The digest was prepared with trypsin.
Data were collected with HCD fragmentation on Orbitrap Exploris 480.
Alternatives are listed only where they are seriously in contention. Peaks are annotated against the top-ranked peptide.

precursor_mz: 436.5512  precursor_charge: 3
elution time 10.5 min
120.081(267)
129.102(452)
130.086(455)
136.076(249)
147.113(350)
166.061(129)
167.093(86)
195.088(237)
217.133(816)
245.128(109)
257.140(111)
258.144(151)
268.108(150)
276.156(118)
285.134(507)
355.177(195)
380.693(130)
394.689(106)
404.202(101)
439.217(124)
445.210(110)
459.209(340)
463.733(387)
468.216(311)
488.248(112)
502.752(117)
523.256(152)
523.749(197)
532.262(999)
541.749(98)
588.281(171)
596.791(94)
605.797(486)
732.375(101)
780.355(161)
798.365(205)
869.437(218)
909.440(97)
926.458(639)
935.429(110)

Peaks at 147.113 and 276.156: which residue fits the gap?
The interval measures 129.043 and matches glutamate (E), residue mass 129.043.

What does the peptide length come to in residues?
The peptide is 10 residues long.

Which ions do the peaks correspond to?
120.081 imm(F), 129.102 y1-18, 130.086 y1-17, 136.076 imm(Y), 147.113 y1, 167.093 HG-28 internal, 195.088 HG internal, 217.133 a2, 245.128 b2, 257.140 FH-28 internal, 258.144 y2-18, 276.156 y2, 285.134 FH internal, 355.177 y8^3, 404.202 y9^3, 463.733 y7^2, 488.248 HGHR internal, 523.256 y8-18^2, 523.749 y8-17^2, 532.262 y8^2, 596.791 y9-18^2, 605.797 y9^2, 732.375 b6, 909.440 y7-17, 926.458 y7

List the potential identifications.
PFHGHRHYEK
Assignment confidence: 99%